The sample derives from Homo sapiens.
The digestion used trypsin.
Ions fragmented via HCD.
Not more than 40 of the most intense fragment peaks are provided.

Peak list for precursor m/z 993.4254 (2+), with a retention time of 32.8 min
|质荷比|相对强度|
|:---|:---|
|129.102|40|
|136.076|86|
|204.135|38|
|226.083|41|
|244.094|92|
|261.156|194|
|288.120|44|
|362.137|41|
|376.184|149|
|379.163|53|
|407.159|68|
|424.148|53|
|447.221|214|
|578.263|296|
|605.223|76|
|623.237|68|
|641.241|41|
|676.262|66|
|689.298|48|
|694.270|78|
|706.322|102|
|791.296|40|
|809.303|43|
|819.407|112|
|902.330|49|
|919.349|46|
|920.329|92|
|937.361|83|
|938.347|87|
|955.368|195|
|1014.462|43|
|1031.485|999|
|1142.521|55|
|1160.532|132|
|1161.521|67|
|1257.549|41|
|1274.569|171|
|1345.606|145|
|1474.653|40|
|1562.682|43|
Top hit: SSSYSEANEPDLQMAN(deam)GGK
Estimated confidence: 99%
Formula: C80H124N22O35S
Matched intensity: 85%
Backbone bonds with an ion: 12 of 18
From protein: Disabled homolog 2-interacting protein (DAB2IP, Q5VWQ8)
Protein's organism: Homo sapiens
Order not fixed by the main ion series: S1-S5, P10-D11, G18-K19
Fragment ions: y2 at 204.135 | y3 at 261.156 | y4 at 376.184 | y5 at 447.221 | y6 at 578.263 | y7 at 706.322 | y8 at 819.407 | y10 at 1031.485 | y11 at 1160.532 | y12 at 1274.569 | y13 at 1345.606 | y14 at 1474.653 | b6 at 641.241 | b9 at 955.368 | y1-H2O at 129.102 | y7-NH3 at 689.298 | y10-NH3 at 1014.462 | y11-H2O at 1142.521 | y12-NH3 at 1257.549 | b3-H2O at 244.094 | b4-H2O at 407.159 | b6-H2O at 623.237 | b7-H2O at 694.270 | b8-NH3 at 809.303 | b9-H2O at 937.361 | b9-NH3 at 938.347 | int SEA at 288.120 | immonium Y at 136.076